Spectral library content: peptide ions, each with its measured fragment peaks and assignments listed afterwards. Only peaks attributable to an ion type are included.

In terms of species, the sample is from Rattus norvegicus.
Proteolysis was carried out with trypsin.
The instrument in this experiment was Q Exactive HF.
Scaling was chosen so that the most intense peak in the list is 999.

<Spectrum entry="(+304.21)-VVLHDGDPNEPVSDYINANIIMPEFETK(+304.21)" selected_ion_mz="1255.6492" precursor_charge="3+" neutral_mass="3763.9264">
<mz>186.087 199.107 227.103 228.134 300.130 305.214 341.145 399.187 404.283 413.214 438.198 451.320 503.213 503.351 537.266 552.367 562.251 616.435 663.400 675.336 681.410 725.500 753.494 828.478 868.521 925.542 939.510 1022.560 1036.563 1040.569 1054.574 1167.604 1185.614 1233.655 1251.664 1298.699 1352.713 1362.695 1380.708 1411.783 1477.761 1525.826 1548.833 1559.807 1576.829 1596.865 1645.850 1663.860 1710.907 1760.870 1778.887 1913.959 1923.934 1941.951 2027.041 2037.015 2055.035 2141.083 2151.057 2169.079 2222.103 2240.115 2326.162 2337.135 2354.156 2439.253 2450.219 2467.244 2563.305 2580.334</mz>
<intensity>24 16 31 21 18 26 35 44 72 33 15 124 23 81 17 157 36 112 15 27 101 21 86 161 145 37 18 22 49 723 999 15 403 18 141 248 90 38 604 48 106 45 57 18 230 23 53 53 31 122 523 99 59 331 36 41 209 19 47 184 41 200 47 114 286 25 54 135 20 22</intensity>
<assignment>"internal NA" "internal EP-CO" "internal EP" "internal IN" "internal NAN" "intact tag" "internal PNE" "internal PVSD" "b1" "internal INAN" "internal PNEP" "y1" "internal PEFE" "b2" "internal PNEPV" "y2" "internal PVSDY" "b3" "y3-H2O" "internal PVSDYI" "y3" "a4" "b4" "y4" "b5" "b6" "y5-H2O" "b7-H2O" "y6-H2O" "b7" "y6" "y7-H2O" "y7" "b9-H2O" "b9" "y8" "a10" "b10-H2O" "b10" "y9" "b11" "y10" "a12" "b12-NH3" "b12" "y11" "b13-H2O" "b13" "y12" "b14-H2O" "b14" "a15" "b15-H2O" "b15" "a16" "b16-H2O" "b16" "a17" "b17-H2O" "b17" "b18-H2O" "b18" "a19" "b19-NH3" "b19" "a20" "b20-NH3" "b20" "b21-NH3" "b21"</assignment>
</Spectrum>
Confidence: 99%

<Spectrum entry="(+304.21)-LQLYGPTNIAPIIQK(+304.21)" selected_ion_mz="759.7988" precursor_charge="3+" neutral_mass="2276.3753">
<mz>136.076 141.102 155.081 169.097 171.113 181.097 183.149 199.108 211.144 228.134 238.119 242.150 256.130 282.181 295.140 305.214 313.151 324.228 370.172 390.304 418.298 426.234 451.320 451.803 546.358 561.370 562.352 579.379 631.447 659.441 692.463 794.513 805.546 822.504 879.526 902.599 973.637 1049.632 1059.616 1077.627 1163.675 1173.656 1191.669 1304.754 1375.791</mz>
<intensity>192 27 48 41 46 69 277 42 210 46 103 33 50 41 68 108 104 48 92 29 130 32 635 124 287 41 137 437 65 609 524 93 94 999 879 847 215 33 62 105 42 83 254 440 110</intensity>
<assignment>"imm(Y)" "internal AP-CO" "internal GP" "internal AP" "internal PT-CO" "internal PT-H2O" "internal PI-CO" "internal PT" "internal PI" "internal NI" "internal GPT-H2O" "internal QL" "internal GPT" "internal IAP" "internal PTN-H2O" "intact tag" "internal PTN" "internal PII" "internal GPTN" "a1" "b1" "internal PTNI" "y1" "y5(2+)" "b2" "y2-H2O" "y2-NH3" "y2" "a3" "b3" "y3" "a4" "y4" "b4" "b5" "y5" "y6" "a7" "b7-H2O" "b7" "a8" "b8-H2O" "b8" "b9" "b10"</assignment>
</Spectrum>
Confidence: 99%

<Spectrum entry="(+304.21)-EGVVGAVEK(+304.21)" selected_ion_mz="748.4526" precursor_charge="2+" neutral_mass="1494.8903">
<mz>305.214 406.262 434.257 451.320 491.278 562.352 580.362 590.347 661.421 679.431 689.416 746.437 750.472 789.479 807.489 817.474 906.559 916.542 1005.628 1045.584 1062.651</mz>
<intensity>263 112 472 543 369 431 512 875 103 358 808 393 210 138 999 697 228 204 83 406 382</intensity>
<assignment>"intact tag" "a1" "b1" "y1" "b2" "a3" "y2" "b3" "y3-H2O" "y3" "b4" "b5" "y4" "y5-H2O" "y5" "b6" "y6" "b7" "y7" "b8" "y8"</assignment>
</Spectrum>
Confidence: 99%

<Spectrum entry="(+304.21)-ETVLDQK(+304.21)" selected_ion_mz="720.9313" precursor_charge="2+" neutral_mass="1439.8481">
<mz>305.214 406.262 434.257 451.320 507.310 517.294 535.304 561.369 562.352 579.378 606.378 616.362 634.373 694.406 711.926 747.458 807.489 862.484 906.557 962.548 990.541 1007.606 1440.855</mz>
<intensity>71 27 129 126 12 10 109 14 52 214 40 27 139 134 33 124 127 307 46 14 85 86 999</intensity>
<assignment>"intact tag" "a1" "b1" "y1" "a2" "b2-H2O" "b2" "y2-H2O" "y2-NH3" "y2" "a3" "b3-H2O" "b3" "y3" "prec-H2O(2+)" "b4" "y4" "b5" "y5" "a6" "b6" "y6" "prec"</assignment>
</Spectrum>
Confidence: 99%